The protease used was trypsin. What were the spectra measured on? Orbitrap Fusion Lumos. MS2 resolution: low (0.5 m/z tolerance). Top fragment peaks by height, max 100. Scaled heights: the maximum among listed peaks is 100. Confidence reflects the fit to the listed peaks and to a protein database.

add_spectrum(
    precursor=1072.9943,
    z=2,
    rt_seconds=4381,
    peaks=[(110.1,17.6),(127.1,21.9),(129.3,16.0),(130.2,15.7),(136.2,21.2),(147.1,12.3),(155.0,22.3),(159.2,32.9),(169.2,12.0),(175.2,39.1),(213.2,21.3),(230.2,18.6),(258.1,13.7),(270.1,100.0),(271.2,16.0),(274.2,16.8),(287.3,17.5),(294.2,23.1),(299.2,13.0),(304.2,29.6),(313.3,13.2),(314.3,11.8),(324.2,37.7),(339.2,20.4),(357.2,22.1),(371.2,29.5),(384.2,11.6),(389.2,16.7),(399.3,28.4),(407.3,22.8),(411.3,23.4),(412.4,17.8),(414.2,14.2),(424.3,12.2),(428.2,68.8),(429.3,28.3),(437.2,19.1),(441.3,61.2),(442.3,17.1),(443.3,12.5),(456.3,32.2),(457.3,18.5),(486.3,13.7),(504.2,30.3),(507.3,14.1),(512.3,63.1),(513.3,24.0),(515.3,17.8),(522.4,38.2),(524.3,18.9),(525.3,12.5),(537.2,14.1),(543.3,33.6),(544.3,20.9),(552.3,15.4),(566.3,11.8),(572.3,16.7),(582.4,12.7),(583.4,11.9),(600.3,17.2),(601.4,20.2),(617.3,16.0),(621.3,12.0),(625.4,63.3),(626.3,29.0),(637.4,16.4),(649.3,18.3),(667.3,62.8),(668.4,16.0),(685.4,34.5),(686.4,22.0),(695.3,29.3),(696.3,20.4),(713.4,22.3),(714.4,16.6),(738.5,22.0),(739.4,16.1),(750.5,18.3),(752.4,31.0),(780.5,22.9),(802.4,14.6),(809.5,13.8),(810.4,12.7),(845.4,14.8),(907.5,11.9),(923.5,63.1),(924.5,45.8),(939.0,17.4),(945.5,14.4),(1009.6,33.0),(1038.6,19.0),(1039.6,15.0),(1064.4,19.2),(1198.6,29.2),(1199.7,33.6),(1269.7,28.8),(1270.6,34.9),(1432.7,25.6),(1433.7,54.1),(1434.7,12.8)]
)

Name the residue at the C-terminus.
It is arginine (R).

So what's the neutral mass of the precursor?
2143.974 Da, where the mass equals 2 times (m/z − 1.00728).

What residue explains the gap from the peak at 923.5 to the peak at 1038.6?
The spacing comes out at 115.1. That corresponds to aspartate (D), residue mass 115.0.

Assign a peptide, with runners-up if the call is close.
GPDWSGIYAC[+57.0215]DNAILAHER (0.99)

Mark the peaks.
imm. H 110.1; a2 127.1; imm. Y 136.2; b2 155.0; imm. W 159.2; y1 175.2; b3 270.1; y2 304.2; y3-NH3 424.3; a4 428.2; y3 441.3; y3 13C 442.3; b4 456.3; y4 512.3; y4 13C 513.3; a5 515.3; b5 543.3; a6 572.3; b6-H2O 582.4; b6 600.3; y5 625.4; y5 13C 626.3; b7-H2O 695.3; b7 713.4; y6 738.5; y7 809.5; y8 923.5; y8 13C 924.5; y9 1038.6; y9 13C 1039.6; y10 1198.6; y11 1269.7; y12 1432.7